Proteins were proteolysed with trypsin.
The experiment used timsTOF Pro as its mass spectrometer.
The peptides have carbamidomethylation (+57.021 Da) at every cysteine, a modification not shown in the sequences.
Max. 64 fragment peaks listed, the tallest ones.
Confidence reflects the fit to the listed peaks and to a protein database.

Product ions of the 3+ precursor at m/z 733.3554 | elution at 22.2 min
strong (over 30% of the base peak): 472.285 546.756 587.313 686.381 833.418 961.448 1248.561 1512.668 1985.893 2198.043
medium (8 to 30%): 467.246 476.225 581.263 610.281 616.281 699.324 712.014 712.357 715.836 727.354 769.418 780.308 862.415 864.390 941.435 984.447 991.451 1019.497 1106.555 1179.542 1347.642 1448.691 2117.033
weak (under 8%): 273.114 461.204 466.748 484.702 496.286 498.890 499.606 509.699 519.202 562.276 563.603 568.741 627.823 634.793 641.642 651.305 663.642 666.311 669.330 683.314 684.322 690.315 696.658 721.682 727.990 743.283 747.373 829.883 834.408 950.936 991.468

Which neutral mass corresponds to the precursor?
Applying (m/z − 1.00728) × 3 yields 2197.044 Da.

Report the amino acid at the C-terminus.
R (arginine).

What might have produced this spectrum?
- LVSSHSNHETSSVM(+15.99)VDPVTR - very high, 99%

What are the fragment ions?
472.285: y4, 587.313: y5, 686.381: y6, 833.418: y7, 466.748: y8^2, 1106.555: y10, 1985.893: y18, 862.415: b8, 991.451: b9, 546.756: b10^2, 1179.542: b11, 683.314: b13^2, 1512.668: b14, 769.418: y7-CH4SO, 984.447: y18-H2O^2, 581.263: b11-H2O^2, 1248.561: b12-H2O, 1347.642: b13-H2O, 727.354: prec-H2O^3, 2198.043: prec, 461.204: int. VM(+15.99)VD

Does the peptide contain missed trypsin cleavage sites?
The peptide contains none.

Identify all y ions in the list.
y4, y5, y6, y7, y8, y10 and y18.